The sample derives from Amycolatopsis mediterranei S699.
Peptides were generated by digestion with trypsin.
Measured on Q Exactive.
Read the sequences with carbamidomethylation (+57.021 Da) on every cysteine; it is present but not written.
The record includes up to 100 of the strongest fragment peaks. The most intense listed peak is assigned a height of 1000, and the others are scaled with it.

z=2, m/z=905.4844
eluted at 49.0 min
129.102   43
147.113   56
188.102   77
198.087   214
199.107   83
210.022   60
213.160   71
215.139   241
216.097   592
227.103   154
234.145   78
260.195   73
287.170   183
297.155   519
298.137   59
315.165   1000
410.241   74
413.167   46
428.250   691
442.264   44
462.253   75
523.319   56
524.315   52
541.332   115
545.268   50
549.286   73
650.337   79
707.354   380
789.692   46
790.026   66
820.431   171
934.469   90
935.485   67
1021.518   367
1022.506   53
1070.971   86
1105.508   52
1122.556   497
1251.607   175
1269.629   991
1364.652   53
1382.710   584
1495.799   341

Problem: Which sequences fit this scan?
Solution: NTVLIFTSNLGTSDISK [secure]

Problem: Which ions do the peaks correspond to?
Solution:
129.102  y1-H2O
147.113  y1
188.102  a2
198.087  b2-H2O
213.160  internal VL
216.097  b2
234.145  y2
287.170  a3
297.155  b3-H2O
298.137  b3-NH3
315.165  b3
410.241  b4-H2O
428.250  b4
462.253  y4
523.319  b5-H2O
541.332  b5
549.286  y5
650.337  y6
707.354  y7
820.431  y8
934.469  y9
1021.518  y10
1122.556  y11
1251.607  y12-H2O
1269.629  y12
1382.710  y13
1495.799  y14